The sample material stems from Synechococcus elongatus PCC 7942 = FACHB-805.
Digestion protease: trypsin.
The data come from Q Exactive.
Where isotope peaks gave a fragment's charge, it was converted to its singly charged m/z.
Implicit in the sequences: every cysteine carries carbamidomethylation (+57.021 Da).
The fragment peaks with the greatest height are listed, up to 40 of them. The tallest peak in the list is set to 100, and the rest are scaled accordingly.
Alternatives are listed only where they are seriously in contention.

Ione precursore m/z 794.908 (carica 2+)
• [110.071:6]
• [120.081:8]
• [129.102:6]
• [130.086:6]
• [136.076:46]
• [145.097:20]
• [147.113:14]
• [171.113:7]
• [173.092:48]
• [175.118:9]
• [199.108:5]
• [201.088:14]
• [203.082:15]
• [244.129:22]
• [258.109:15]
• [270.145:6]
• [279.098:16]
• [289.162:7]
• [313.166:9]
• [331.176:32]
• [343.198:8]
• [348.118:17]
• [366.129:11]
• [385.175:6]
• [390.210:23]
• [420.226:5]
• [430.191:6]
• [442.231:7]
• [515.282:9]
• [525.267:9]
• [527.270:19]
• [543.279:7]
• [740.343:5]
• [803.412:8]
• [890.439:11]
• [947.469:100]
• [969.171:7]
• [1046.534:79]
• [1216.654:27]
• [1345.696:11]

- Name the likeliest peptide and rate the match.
  TAAEGLVGSYIHTGGR, probability 0.99

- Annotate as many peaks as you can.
  - H immonium, 110.071
- Y immonium, 136.076
- a2+, 145.097
- int. GL, 171.113
- b2+, 173.092
- y1+, 175.118
- int. AE, 201.088
- b3+, 244.129
- int. AEG, 258.109
- y3+, 289.162
- y4+, 390.210
- b5+, 430.191
- a6+, 515.282
- b6-H2O+, 525.267
- y5+, 527.270
- b6+, 543.279
- y7+, 803.412
- y8+, 890.439
- y9+, 947.469
- y10+, 1046.534
- y12+, 1216.654
- y13+, 1345.696

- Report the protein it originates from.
  Elongation factor Ts (tsf, Q31K58), residues 56 to 71.

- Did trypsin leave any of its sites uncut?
  Zero missed sites.

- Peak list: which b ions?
  b2, b3, b5 and b6.

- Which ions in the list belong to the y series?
  y1, y3, y4, y5, y7, y8, y9, y10, y12 and y13.